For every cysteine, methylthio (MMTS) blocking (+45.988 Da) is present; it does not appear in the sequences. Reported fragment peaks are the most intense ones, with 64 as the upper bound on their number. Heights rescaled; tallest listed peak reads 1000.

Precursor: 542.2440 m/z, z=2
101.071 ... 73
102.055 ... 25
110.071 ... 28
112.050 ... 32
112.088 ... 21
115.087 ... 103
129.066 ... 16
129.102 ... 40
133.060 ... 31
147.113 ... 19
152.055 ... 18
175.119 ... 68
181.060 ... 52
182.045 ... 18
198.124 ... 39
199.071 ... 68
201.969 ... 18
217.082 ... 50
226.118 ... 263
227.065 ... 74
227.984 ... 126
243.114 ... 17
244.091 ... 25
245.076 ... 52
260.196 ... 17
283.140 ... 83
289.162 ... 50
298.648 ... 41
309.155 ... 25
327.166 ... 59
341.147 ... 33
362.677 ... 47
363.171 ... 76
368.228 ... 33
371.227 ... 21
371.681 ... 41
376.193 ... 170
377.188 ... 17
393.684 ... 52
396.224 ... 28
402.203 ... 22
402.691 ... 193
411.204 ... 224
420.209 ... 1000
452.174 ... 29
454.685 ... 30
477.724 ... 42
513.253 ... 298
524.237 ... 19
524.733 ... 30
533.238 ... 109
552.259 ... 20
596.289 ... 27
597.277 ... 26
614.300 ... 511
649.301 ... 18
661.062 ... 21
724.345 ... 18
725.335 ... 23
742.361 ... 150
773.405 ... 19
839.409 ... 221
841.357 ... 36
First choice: EDPQTHSNR
Probability correct: 99%
Chemical formula: C42H66N16O18; Matched intensity: 76%; Taxon: Homo sapiens; Precursor neutral mass: 1082.473 Da; Termini: one end was not made by the enzyme
Assigned peaks: y7^2+ = 420.21, y5 = 614.30, y4 = 513.25, internal PQ = 226.12, y7-18^2+ = 411.20, y7 = 839.41, y3 = 376.19, y6 = 742.36, precursor-18^2+ = 533.24, y6-17^2+ = 363.17, b2-18 = 227.07, immonium Q = 101.07, y1 = 175.12, internal PQT = 327.17, b2 = 245.08, y2 = 289.16, a2 = 217.08, y6-18^2+ = 362.68, y8^2+ = 477.72, y5-18^2+ = 298.65, y6^2+ = 371.68, internal PQ-28 = 198.12, internal DPQ = 341.15, b4-18 = 452.17, immonium H = 110.07, y5-18 = 596.29, y5-17 = 597.28, a1 = 102.06, internal PQT-18 = 309.16, y6-17 = 725.34, immonium R-17 = 112.09, y6-18 = 724.35

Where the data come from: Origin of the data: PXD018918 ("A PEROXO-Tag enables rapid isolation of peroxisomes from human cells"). This sample is of Homo sapiens origin. Sample details: strain: HEK293T; material: whole-cell lysate; extract: none (whole-cell digest); pool: Control-PEROXO and HA-PEROXO cells combined, high pH fractionated. The protease used was trypsin. MS instrument: Q Exactive HF-X.